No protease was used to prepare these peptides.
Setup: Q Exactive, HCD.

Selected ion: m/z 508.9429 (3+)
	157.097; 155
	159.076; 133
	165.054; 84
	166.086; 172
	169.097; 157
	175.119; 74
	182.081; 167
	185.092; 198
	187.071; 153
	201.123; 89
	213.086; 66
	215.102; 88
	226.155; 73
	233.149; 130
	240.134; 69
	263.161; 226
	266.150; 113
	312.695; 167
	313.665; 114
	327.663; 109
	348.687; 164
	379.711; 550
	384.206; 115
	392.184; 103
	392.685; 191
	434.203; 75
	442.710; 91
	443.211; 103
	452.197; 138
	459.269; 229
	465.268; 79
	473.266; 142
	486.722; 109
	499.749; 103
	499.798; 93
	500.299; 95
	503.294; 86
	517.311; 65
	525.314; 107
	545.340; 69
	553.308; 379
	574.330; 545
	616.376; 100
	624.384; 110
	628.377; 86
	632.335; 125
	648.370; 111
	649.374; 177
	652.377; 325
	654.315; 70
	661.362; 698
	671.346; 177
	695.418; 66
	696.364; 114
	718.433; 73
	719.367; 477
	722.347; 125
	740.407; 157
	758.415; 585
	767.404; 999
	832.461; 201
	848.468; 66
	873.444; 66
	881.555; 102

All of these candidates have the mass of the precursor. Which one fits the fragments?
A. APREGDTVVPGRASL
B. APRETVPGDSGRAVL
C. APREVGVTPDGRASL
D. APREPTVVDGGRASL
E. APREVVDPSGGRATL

E. b and y ions that find a matching peak: 2 for A, 1 for B, 3 for C, 2 for D and 12 for E.

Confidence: confident
Peak labels: 767.404 (b7), 661.362 (y7), 758.415 (y8), 379.711 (y8^2), 574.330 (y6), 553.308 (b5), 652.377 (b6), 185.092 (PS internal), 740.407 (y8-18), 169.097 (b2), 157.097 (PS-28 internal), 233.149 (y2), 384.206 (b7^2), 696.364 (PREVVD internal), 624.384 (a6), 525.314 (a5), 443.211 (EVVD internal), 215.102 (VD internal), 213.086 (DP internal), 873.444 (y9), 517.311 (y5)